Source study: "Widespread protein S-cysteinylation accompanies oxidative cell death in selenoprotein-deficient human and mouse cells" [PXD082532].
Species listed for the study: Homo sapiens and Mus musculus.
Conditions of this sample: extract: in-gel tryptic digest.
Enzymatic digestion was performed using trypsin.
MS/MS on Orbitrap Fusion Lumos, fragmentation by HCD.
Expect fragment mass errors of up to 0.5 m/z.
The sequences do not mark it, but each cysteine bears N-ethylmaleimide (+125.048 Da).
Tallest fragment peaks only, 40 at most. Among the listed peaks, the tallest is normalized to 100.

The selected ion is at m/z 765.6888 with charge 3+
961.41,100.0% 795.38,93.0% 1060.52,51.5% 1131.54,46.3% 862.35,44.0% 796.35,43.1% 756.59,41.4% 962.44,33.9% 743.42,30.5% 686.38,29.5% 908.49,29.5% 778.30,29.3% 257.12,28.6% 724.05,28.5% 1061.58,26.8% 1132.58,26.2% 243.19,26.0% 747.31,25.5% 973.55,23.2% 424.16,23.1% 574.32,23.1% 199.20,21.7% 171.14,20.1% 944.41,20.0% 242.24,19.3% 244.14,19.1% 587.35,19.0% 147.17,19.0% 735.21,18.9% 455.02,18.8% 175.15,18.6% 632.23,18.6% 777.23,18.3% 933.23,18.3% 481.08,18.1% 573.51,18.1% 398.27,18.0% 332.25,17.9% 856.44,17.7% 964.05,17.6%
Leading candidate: [Acetyl]-QFYDQALQQAVVDDDANNAK (0.85) or none of these (0.15)
PTMs: acetylation on the N-terminus; Theoretical neutral mass: 2294.0451 Da; Error: -0.2 ppm; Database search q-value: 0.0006; Species: Homo sapiens; Observed mass: 2294.045 Da
Assigned peaks: 147.17 -> y1; 332.25 -> y3; 632.23 -> y6; 747.31 -> y7; 862.35 -> y8; 961.41 -> y9; 1060.52 -> y10; 1131.54 -> y11; 171.14 -> b1; 795.38 -> b6; 398.27 -> b6^2+; 944.41 -> y9-NH3; 778.30 -> b6-NH3; 973.55 -> b17-H2O^2+; 481.08 -> b3 or y9^2+; 796.35 -> b6 isotope; 962.44 -> y9 isotope; 1061.58 -> y10 isotope; 1132.58 -> y11 isotope